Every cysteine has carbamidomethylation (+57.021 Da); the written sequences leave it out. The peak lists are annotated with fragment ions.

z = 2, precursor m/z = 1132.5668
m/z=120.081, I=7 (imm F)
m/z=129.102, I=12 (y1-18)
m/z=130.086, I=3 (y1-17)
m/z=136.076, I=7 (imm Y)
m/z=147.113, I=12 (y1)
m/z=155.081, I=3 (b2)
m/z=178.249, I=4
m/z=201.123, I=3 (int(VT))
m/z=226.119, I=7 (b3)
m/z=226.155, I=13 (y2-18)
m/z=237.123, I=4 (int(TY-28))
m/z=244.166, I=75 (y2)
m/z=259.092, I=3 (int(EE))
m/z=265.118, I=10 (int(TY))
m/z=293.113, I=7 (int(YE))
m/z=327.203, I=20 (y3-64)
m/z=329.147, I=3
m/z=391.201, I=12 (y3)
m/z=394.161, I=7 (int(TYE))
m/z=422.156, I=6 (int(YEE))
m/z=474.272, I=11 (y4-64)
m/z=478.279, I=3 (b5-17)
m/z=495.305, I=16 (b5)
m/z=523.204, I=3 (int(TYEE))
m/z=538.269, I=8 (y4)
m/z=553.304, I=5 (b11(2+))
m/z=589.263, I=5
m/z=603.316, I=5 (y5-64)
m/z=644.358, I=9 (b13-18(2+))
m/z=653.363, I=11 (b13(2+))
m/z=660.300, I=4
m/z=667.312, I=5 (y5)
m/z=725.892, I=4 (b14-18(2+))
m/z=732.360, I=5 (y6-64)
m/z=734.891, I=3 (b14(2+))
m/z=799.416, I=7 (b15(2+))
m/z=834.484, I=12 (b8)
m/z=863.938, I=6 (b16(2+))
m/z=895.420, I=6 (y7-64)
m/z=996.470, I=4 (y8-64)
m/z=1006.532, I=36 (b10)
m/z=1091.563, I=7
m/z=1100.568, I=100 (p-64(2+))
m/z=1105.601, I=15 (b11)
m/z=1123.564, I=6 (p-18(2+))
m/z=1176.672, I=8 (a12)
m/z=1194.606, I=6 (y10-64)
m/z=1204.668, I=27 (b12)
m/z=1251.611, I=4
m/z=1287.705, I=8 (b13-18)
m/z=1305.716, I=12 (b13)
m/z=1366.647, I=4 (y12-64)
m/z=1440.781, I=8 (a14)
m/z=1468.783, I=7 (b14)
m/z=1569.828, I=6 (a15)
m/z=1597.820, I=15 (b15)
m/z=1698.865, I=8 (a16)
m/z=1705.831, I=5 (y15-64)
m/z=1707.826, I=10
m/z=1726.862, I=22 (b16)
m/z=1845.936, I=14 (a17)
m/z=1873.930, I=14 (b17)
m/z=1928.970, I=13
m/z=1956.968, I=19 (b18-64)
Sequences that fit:
* GPALRPIEGDVVTYEEFM[+15.9949]PK	99%
PTMs: oxidation on M18
Monoisotopic mass: 2263.1195 Da
Precursor mass error: -0.2 ppm
Cleavages seen: 14 of 19
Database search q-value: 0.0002
Stretches of unproven order: G1-P2, L4-R5, P6-E8, G9-D10

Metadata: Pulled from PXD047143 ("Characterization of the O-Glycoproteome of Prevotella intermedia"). Source organism: Prevotella intermedia ATCC 25611 = DSM 20706. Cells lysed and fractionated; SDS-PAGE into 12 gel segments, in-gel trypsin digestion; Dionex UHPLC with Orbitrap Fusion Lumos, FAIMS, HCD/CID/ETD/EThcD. Sample details: strain: ATCC 25611. Enzyme used for proteolysis: trypsin. The peptides were measured on Orbitrap Fusion Lumos.